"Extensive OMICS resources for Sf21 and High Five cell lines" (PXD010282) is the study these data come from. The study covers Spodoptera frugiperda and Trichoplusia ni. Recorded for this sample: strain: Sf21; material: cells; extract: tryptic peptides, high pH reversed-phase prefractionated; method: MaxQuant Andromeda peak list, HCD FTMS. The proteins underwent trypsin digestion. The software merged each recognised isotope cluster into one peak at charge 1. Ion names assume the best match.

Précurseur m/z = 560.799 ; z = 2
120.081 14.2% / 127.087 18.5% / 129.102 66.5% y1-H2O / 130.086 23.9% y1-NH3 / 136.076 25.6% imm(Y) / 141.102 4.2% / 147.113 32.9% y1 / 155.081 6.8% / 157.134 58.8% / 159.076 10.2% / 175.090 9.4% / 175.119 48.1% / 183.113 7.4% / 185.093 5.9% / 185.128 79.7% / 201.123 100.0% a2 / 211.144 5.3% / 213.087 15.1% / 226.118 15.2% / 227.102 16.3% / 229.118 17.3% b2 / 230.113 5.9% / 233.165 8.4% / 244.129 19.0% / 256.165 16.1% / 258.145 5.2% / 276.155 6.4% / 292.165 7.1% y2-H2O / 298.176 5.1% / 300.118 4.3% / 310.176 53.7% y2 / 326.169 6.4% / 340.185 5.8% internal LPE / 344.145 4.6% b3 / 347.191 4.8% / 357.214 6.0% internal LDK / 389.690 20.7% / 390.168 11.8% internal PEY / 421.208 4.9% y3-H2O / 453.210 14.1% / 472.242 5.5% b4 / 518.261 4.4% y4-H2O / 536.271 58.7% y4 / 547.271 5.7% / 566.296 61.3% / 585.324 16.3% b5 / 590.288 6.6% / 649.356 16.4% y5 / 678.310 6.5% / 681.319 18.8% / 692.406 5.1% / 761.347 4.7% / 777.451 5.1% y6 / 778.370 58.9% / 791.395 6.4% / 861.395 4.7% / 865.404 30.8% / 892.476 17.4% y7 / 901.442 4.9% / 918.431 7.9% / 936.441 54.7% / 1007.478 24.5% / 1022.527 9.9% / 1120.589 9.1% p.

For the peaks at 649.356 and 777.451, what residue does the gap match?
The spacing of 128.095 matches lysine (K), whose residue mass is 128.095.

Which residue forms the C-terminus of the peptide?
Lysine, symbol K.

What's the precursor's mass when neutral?
First m/z − 1.00728, then × 2: 1119.583 Da.

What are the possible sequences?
{"DLDKLPEYK": 0.99}

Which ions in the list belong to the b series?
b2, b3, b4 and b5.

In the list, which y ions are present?
y1, y2, y4, y5, y6 and y7.

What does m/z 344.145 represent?
m/z 344.145 is assigned as b3, that is, the first 3 residues (DLD), charge 1+.

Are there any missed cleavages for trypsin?
Yes; the enzyme missed 1, after K4.